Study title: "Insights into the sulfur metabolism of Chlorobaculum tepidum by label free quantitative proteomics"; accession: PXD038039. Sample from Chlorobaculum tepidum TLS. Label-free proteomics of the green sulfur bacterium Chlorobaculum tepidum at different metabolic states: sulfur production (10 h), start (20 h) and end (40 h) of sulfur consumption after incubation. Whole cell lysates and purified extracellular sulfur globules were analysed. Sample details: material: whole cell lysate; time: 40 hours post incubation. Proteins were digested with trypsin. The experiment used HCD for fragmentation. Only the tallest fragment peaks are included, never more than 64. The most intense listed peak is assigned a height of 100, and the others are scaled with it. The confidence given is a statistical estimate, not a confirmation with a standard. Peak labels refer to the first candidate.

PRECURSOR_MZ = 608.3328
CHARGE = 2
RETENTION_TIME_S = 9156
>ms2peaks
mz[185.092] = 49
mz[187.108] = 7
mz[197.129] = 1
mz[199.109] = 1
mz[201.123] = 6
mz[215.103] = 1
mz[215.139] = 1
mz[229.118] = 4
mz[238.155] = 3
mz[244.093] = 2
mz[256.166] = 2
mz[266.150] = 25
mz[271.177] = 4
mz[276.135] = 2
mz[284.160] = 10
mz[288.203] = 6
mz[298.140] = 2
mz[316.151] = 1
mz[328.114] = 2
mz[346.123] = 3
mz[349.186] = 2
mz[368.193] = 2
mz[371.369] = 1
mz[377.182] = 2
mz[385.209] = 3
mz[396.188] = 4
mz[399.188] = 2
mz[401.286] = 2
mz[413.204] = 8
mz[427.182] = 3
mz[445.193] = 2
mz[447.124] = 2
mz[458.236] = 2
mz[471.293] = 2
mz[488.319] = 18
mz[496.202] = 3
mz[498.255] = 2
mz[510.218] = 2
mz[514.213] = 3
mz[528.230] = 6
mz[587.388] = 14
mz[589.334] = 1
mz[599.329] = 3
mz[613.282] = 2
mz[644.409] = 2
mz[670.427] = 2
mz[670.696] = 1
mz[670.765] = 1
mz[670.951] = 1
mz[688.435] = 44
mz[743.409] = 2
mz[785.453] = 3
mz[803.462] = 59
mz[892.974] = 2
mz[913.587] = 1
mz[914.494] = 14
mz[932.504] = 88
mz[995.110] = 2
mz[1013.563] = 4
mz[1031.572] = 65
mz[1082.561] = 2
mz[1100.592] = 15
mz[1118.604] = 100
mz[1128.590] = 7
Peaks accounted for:
| m/z | ion |
|---|---|
| 1118.604 | y10 |
| 932.504 | y8 |
| 1031.572 | y9 |
| 803.462 | y7 |
| 185.092 | b2 |
| 688.435 | y6 |
| 266.150 | b3-H2O |
| 488.319 | y4 |
| 1100.592 | y10-H2O |
| 914.494 | y8-H2O |
| 587.388 | y5 |
| 284.160 | b3 |
| 413.204 | b4 |
| 187.108 | int(SV) |
| 288.203 | y2 |
| 201.123 | int(TV) |
| 528.230 | b5 |
| 271.177 | y2-NH3 |
| 229.118 | int(VE) |
| 1013.563 | y9-H2O |
| 385.209 | a4 |
| 599.329 | precursor-H2O(2+) |
| 785.453 | y7-H2O |
| 346.123 | int(EDT) |
| 670.427 | y6-H2O |
| 445.193 | int(VEDT) |
| 298.140 | int(SVE-H2O) |
| 510.218 | b5-H2O |
| 471.293 | y4-NH3 |
| 256.166 | a3 |
| 401.286 | y3 |
| 328.114 | int(EDT-H2O) |
| 316.151 | int(SVE) |
Assignment: PSVEDTVSILR (very high)
Molecular formula: C52H90N14O19 | Calculated mass: 1214.6507 Da | Error: +0.3 ppm | Bond coverage: 9 of 10 | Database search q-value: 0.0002 | Source protein: Probable chaperone protein ClpB 2 (clpB2, Q8KA87) | Taxon: Chlorobaculum tepidum | Precursor neutral mass: 1214.651 Da | Peptide ends: one end was not made by the enzyme | Stretches of unproven order: L10-R11